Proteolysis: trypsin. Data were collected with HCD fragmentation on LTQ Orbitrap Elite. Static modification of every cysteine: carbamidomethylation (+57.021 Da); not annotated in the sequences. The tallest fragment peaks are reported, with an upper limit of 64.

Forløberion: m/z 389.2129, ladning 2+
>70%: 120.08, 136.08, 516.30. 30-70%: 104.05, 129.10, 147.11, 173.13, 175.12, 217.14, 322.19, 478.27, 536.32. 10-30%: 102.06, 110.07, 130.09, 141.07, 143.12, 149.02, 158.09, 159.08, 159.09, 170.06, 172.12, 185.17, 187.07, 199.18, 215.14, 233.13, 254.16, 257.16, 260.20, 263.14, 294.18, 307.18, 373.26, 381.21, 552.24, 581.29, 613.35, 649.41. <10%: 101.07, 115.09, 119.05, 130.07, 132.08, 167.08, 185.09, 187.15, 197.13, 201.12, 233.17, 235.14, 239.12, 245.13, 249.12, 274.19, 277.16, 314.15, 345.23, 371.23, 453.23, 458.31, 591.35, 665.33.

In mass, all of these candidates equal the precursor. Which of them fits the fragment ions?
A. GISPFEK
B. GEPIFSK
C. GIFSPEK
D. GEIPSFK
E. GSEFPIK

Chosen: D (GEIPSFK).

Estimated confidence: 0.98
Identified fragments: 102.06 is E immonium, 120.08 is F immonium, 129.10 is y1-H2O, 130.09 is y1-NH3, 147.11 is y1, 159.08 is a2, 187.07 is b2, 277.16 is y2-NH3, 294.18 is y2, 381.21 is y3, 478.27 is y4, 591.35 is y5